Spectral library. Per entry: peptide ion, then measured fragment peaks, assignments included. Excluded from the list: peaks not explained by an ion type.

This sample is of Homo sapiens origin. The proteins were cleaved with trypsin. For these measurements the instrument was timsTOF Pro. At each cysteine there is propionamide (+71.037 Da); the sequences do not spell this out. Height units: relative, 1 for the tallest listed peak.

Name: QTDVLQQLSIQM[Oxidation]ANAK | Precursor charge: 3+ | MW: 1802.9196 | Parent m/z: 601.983
ProductMz;abundance;assignment
345.142;0.18;b3
403.232;0.30;y4
416.218;0.25;a4
444.214;0.47;b4
539.284;0.19;b5-H2O
540.270;0.37;b5-NH3
557.296;0.57;b5
661.298;0.24;y6-NH3
667.340;0.20;b6-H2O
678.327;0.69;y6
685.352;0.34;b6
727.411;0.34;y7-CH4SO
791.415;0.51;y7
795.394;0.67;b7-H2O
814.445;0.44;y8-CH4SO
878.441;1.00;y8
927.524;0.16;y9-CH4SO
1229.622;0.20;y11-H2O
$$$$
Chance of being right: 99%

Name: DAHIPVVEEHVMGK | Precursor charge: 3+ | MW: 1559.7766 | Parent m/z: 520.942
ProductMz;abundance;assignment
324.132;1.00;b3
434.246;0.34;y4
437.216;0.83;b4
495.221;0.46;int(VEEH)
534.267;0.36;b5
571.304;0.35;y5
633.336;0.49;b6
691.342;0.35;int(PVVEEH)
700.346;0.50;y6
829.388;0.76;y7
928.456;0.69;y8
1027.527;0.42;y9
1124.578;0.84;y10
1208.606;0.31;b11-H2O
$$$$
Chance of being right: 90%

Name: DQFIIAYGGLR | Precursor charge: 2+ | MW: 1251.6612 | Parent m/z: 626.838
ProductMz;abundance;assignment
244.093;0.17;b2
374.138;0.05;b3-NH3
391.162;0.15;b3
402.246;0.08;y4
504.248;0.07;b4
565.308;0.16;y5
636.347;0.53;y6
749.432;1.00;y7
862.515;0.49;y8
1009.582;0.35;y9
$$$$
Chance of being right: 99%

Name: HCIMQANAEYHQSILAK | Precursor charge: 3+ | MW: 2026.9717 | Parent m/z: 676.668
ProductMz;abundance;assignment
284.121;0.12;a2
312.112;0.07;b2
425.199;0.14;b3
531.354;0.18;y5
556.239;0.19;b4
558.235;0.09;int(EYHQ)
659.404;0.20;y6
684.295;0.34;b5
755.334;0.20;b6
796.468;0.26;y7
869.374;0.16;b7
1069.447;0.15;b9
1088.565;0.13;y9
1159.604;0.09;y10
1160.611;0.11;y10+i
1497.648;0.17;b12
1566.650;0.19;b13-H2O
1584.667;0.29;b13
1603.794;0.24;y14
1680.751;0.15;b14-NH3
1697.758;0.12;b14
1716.882;0.08;y15
1810.840;0.15;b15
2027.985;1.00;precursor
$$$$
Chance of being right: 99%